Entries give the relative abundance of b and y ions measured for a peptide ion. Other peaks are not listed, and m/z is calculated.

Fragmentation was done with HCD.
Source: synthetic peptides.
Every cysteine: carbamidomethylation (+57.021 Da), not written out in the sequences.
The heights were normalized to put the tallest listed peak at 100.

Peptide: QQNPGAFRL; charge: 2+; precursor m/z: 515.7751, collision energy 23
660.383 ... 100 [y6]
330.695 ... 47 [y6++]
774.426 ... 43 [y7]
257.124 ... 30 [b2]
435.271 ... 30 [y3]
387.716 ... 23 [y7++]
563.330 ... 17 [y5]
371.167 ... 15 [b3]
506.309 ... 15 [y4]
288.203 ... 9 [y2]
450.228 ... 6 [b8++]
451.746 ... 2 [y8++]

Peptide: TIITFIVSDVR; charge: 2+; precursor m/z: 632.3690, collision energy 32
215.139 ... 100 [b2]
936.515 ... 81 [y8]
1049.599 ... 66 [y9]
835.467 ... 52 [y7]
274.187 ... 50 [y2]
688.399 ... 47 [y6]
575.315 ... 39 [y5]
476.246 ... 16 [y4]
328.223 ... 12 [b3]
175.119 ... 8 [y1]
429.271 ... 7 [b4]
389.214 ... 4 [y3]
418.237 ... 2 [y7++]

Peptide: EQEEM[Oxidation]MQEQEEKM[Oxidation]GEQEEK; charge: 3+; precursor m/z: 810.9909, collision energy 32
884.872 ... 100 [y14++]
755.322 ... 62 [y12++]
719.321 ... 58 [y6]
819.352 ... 45 [y13++]
258.108 ... 43 [b2]
958.390 ... 42 [y15++]
276.155 ... 40 [y2]
866.356 ... 31 [y7]
690.801 ... 29 [y11++]
1087.432 ... 29 [y17++]
994.451 ... 14 [y8]
147.113 ... 12 [y1]
533.257 ... 12 [y4]
949.858 ... 12 [b15++]
1022.911 ... 12 [y16++]
387.151 ... 11 [b3]
1123.494 ... 11 [y9]
1252.536 ... 11 [y10]
405.198 ... 8 [y3]
497.729 ... 8 [y8++]
662.299 ... 8 [y5]

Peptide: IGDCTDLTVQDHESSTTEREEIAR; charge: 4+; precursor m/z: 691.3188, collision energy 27
883.728 ... 100 [y23+++]
773.035 ... 70 [y20+++]
894.411 ... 39 [y15++]
826.378 ... 37 [y21+++]
994.469 ... 37 [y17++]
739.352 ... 33 [y19+++]
701.010 ... 30 [y18+++]
864.721 ... 30 [y22+++]
663.315 ... 29 [y17+++]
830.382 ... 25 [y14++]
943.946 ... 24 [y16++]
286.140 ... 20 [b3]
1108.525 ... 20 [y19++]
171.113 ... 19 [b2]
772.869 ... 19 [y13++]
639.818 ... 12 [y11++]
1051.011 ... 12 [y18++]
629.633 ... 9 [y16+++]
662.245 ... 8 [b6]
704.339 ... 8 [y12++]
1159.049 ... 8 [y20++]
446.170 ... 7 [b4]
515.581 ... 7 [y13+++]
596.610 ... 7 [y15+++]
175.119 ... 6 [y1]
359.240 ... 3 [y3]
553.924 ... 3 [y14+++]
678.298 ... 3 [b12++]

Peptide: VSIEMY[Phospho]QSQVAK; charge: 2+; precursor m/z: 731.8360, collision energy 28
1034.438 ... 100 [y8]
903.397 ... 59 [y7]
1163.480 ... 45 [y9]
638.786 ... 31 [y10++]
218.150 ... 28 [y2]
187.108 ... 26 [b2]
1146.454 ... 23 [b9]
660.367 ... 22 [y6]
532.309 ... 20 [y5]
582.244 ... 20 [y9++]
517.722 ... 18 [y8++]
429.234 ... 15 [b4]
317.218 ... 14 [y3]
1276.564 ... 14 [y10]
147.113 ... 13 [y1]
682.302 ... 12 [y11++]
1363.596 ... 10 [y11]
445.277 ... 8 [y4]
300.192 ... 6 [b3]
803.305 ... 2 [b6]
1018.395 ... 2 [b8]
560.275 ... 1 [b5]

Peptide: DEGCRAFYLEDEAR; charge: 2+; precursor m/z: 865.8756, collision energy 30
808.362 ... 100 [y13++]
743.841 ... 37 [y12++]
375.199 ... 29 [y3]
246.156 ... 28 [y2]
1356.552 ... 20 [b11]
1113.521 ... 11 [y9]
1485.595 ... 11 [b12]
175.119 ... 9 [y1]
490.226 ... 9 [y4]
1241.526 ... 9 [b10]
895.416 ... 7 [y7]
1042.484 ... 7 [y8]
732.352 ... 6 [y6]
1556.632 ... 5 [b13]
619.268 ... 4 [y5]
1112.483 ... 4 [b9]
618.230 ... 3 [b5]
836.336 ... 3 [b7]
999.399 ... 3 [b8]
245.077 ... 2 [b2]
635.315 ... 1 [y10++]
715.330 ... 1 [y11++]

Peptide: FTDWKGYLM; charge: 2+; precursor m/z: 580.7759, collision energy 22
912.428 ... 100 [y7]
1011.493 ... 72 [b8]
150.058 ... 67 [y1]
249.123 ... 57 [b2]
898.409 ... 32 [b7]
1013.476 ... 28 [y8]
263.142 ... 23 [y2]
797.401 ... 20 [y6]
506.250 ... 17 [b8++]
611.322 ... 11 [y5]
364.150 ... 10 [b3]
449.708 ... 5 [b7++]
550.230 ... 5 [b4]
678.325 ... 4 [b5]
456.718 ... 1 [y7++]

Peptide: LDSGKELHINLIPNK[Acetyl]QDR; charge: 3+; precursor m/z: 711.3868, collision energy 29
799.406 ... 100 [y6]
554.293 ... 47 [b10++]
610.835 ... 38 [b11++]
400.206 ... 25 [y6++]
440.730 ... 11 [b8++]
880.452 ... 11 [b8]
1139.617 ... 11 [y9]
667.377 ... 10 [b12++]
912.490 ... 10 [y7]
229.118 ... 9 [b2]
952.521 ... 8 [y16++]
175.119 ... 7 [y1]
497.272 ... 7 [b9++]
1010.035 ... 7 [y17++]
702.353 ... 6 [y5]
1025.574 ... 6 [y8]
743.393 ... 5 [b7]
1220.663 ... 5 [b11]
909.005 ... 4 [y15++]
588.310 ... 3 [y4]
1252.701 ... 3 [y10]
1333.747 ... 3 [b12]
630.309 ... 2 [b6]
993.536 ... 2 [b9]
456.749 ... 1 [y7++]
695.383 ... 1 [y11++]
1107.579 ... 1 [b10]

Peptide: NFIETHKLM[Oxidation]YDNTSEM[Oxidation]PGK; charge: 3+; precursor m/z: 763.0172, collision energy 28
1013.466 ... 100 [y17++]
956.924 ... 92 [y16++]
262.119 ... 85 [b2]
301.187 ... 73 [y3]
742.352 ... 67 [b6]
375.203 ... 55 [b3]
841.879 ... 34 [y14++]
892.403 ... 28 [y15++]
879.388 ... 26 [y8]
994.415 ... 26 [y9]
704.832 ... 23 [b11++]
664.297 ... 18 [y6]
765.345 ... 18 [y7]
773.350 ... 16 [y13++]
1157.478 ... 14 [y10]
147.113 ... 12 [y1]
448.222 ... 12 [y4]
993.932 ... 11 [b16++]
504.245 ... 6 [b4]
761.853 ... 6 [b12++]
204.134 ... 5 [y2]
565.787 ... 5 [b9++]
812.377 ... 5 [b13++]
1304.513 ... 5 [y11]

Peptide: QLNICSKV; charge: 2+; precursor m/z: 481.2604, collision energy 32
493.244 ... 100 [y4]
720.371 ... 55 [y6]
333.213 ... 36 [y3]
246.181 ... 34 [y2]
422.721 ... 32 [b7++]
606.328 ... 27 [y5]
118.086 ... 16 [y1]
242.150 ... 11 [b2]
833.455 ... 11 [y7]
356.193 ... 7 [b3]
844.435 ... 7 [b7]
716.340 ... 4 [b6]
303.668 ... 3 [y5++]
469.277 ... 2 [b4]